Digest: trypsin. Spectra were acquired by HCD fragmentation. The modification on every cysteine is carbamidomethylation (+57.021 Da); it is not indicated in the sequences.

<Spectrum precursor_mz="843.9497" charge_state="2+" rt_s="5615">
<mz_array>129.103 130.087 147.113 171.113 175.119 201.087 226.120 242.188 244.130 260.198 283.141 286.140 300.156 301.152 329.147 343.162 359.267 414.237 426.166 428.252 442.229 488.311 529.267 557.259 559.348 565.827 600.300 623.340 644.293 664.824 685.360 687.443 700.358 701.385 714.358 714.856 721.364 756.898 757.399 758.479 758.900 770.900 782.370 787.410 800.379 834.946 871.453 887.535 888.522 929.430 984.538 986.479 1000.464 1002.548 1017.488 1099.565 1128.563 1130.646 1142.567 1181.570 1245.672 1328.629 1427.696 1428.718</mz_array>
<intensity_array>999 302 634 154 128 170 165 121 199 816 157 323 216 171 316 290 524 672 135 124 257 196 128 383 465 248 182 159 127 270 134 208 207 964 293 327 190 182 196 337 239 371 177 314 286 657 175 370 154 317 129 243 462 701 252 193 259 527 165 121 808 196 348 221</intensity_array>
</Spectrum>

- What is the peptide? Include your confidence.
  {"LGDGVDKDEAKAEVLK": "99%"}

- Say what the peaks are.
  129.10 = y1-H2O, 130.09 = y1-NH3, 147.11 = y1, 171.11 = b2, 201.09 = EA internal, 242.19 = y2-H2O, 244.13 = DK internal, 260.20 = y2, 286.14 = b3, 300.16 = AEV internal, 329.15 = GDGV internal, 343.16 = b4, 359.27 = y3, 414.24 = a5, 428.25 = KAEV internal, 442.23 = b5, 488.31 = y4, 529.27 = a6, 557.26 = b6, 559.35 = y5, 565.83 = y10++, 600.30 = b12++, 623.34 = y11++, 664.82 = b13++, 685.36 = b7, 687.44 = y6, 701.39 = y13++, 714.36 = b14++, 714.86 = b14++ M+1, 758.48 = y7, 758.90 = y14++, 770.90 = b15++, 782.37 = b8-H2O, 787.41 = y15++, 800.38 = b8, 834.95 = precursor-H2O++, 929.43 = b9, 984.54 = y9-H2O, 1000.46 = b10, 1002.55 = y9, 1128.56 = b11, 1130.65 = y10, 1245.67 = y11, 1328.63 = b13, 1427.70 = b14

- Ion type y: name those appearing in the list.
  y1, y2, y3, y4, y5, y6, y7, y9, y10, y11, y13, y14 and y15.

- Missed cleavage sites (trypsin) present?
  Count: 2. Location: after K7 and K11.

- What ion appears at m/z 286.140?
  It is b3 at m/z 286.140: the first 3 residues (LGD), charge 1+.

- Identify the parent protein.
  Cytochrome c oxidase assembly factor 7 (COA7, Q96BR5), residues 196 to 211.